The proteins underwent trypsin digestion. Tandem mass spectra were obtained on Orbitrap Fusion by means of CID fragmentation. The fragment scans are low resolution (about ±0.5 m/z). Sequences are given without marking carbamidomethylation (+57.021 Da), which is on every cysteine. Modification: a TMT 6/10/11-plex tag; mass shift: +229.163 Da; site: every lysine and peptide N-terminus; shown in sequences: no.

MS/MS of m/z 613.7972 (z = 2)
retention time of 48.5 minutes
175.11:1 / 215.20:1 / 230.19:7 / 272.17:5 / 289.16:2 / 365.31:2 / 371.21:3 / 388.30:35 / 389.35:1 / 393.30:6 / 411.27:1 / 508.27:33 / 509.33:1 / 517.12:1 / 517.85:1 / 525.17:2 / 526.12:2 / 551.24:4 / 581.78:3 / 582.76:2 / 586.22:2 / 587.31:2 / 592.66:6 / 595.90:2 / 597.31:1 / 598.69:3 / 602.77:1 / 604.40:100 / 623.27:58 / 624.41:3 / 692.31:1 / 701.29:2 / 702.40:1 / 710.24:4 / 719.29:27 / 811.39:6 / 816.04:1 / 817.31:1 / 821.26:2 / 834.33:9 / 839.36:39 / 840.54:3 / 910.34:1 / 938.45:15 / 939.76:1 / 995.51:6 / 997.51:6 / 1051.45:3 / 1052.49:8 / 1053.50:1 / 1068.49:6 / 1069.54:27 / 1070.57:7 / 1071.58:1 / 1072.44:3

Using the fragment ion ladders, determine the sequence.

Precursor neutral mass is 1225.580 Da (m/z 613.7972, charge state 2+).

y series, reading in from the C-terminus, initial value water plus a proton (19.018):
y1 175.11: +156.09 = R
y ion 289.16: +114.05 = perhaps N, or G + G
y ion 388.30: +99.14 = V
y ion 604.40: +216.10 = a gap consistent with D + T, or E + S
y ion 719.29: +114.89 = D
y ion 834.33: +115.04 = D
From the last y ion to the whole peptide (MH+): 392.26 = Y with the terminal +229.16

The b ladder begins at 1.007 (a proton) and is read from the N-terminus:
b1 393.30: +392.29 = Y with the terminal +229.16
b2 508.27: +114.97 = D
b3 623.27: +115.00 = D
b4 710.24: +86.97 = S
b5 839.36: +129.12 = E
b6 938.45: +99.09 = V
b7 995.51: +57.06 = G
b8 1052.49: +56.98 = G
Going from the last b ion to the whole peptide (MH+ minus water): 156.09 = R

The peptide that matches is YDDSEVGGR, with a calculated mass of 1225.578 Da.

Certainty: very high
What each peak is:
- y1, 175.11
- y3-NH3, 272.17
- y3, 289.16
- a1, 365.31
- y4-NH3, 371.21
- y4, 388.30
- y4 iso1, 389.35
- b1, 393.30
- b2, 508.27
- b2 iso1, 509.33
- y6-H2O, 586.22
- y6, 604.40
- b3, 623.27
- b3 iso1, 624.41
- b4, 710.24
- y7, 719.29
- a5, 811.39
- y8, 834.33
- b5, 839.36
- b5 iso1, 840.54
- b6, 938.45
- b7, 995.51
- b8, 1052.49
- b8 iso1, 1053.50